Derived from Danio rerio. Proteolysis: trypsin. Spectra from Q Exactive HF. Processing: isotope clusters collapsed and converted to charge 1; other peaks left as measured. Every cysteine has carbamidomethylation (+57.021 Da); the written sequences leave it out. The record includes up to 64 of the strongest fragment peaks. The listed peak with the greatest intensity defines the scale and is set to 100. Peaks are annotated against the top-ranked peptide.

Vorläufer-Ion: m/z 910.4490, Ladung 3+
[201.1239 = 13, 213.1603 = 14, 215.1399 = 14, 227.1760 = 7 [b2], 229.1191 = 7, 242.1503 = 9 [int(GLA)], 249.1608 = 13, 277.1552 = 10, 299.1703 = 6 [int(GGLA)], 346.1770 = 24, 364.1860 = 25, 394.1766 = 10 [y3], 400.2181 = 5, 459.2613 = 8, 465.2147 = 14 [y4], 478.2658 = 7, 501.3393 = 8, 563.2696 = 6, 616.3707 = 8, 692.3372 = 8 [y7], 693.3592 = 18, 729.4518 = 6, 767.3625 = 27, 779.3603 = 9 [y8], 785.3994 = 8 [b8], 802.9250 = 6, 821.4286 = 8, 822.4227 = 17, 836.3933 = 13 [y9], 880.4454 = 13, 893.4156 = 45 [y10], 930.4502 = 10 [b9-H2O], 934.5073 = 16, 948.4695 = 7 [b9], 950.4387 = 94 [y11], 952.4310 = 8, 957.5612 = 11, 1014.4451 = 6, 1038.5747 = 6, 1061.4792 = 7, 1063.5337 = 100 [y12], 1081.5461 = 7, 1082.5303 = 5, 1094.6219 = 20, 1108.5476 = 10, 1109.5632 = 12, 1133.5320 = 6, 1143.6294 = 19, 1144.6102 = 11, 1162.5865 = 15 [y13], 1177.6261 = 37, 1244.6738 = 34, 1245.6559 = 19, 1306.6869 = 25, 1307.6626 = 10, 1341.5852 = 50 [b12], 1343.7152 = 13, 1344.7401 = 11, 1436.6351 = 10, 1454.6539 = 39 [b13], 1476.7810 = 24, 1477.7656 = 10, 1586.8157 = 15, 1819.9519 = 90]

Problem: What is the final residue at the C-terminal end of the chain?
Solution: Lysine, i.e. K.

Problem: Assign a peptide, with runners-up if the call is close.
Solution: LLGEGSEVYDYDLIVIGGGSGGLACSK, high, 99%

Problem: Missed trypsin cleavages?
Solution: The peptide contains none.

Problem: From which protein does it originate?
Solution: thioredoxin-disulfide reductase (NADPH) (txnrd3, A0A8M1PCD1), residues 106 to 132.

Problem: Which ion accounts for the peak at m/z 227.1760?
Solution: The m/z 227.1760 peak is b2, meaning the first 2 residues (LL), charge 1+.

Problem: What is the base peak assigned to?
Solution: You are looking at y12 at m/z 1063.5337, which corresponds to the last 12 residues (IGGGSGGLACSK), charge 1+.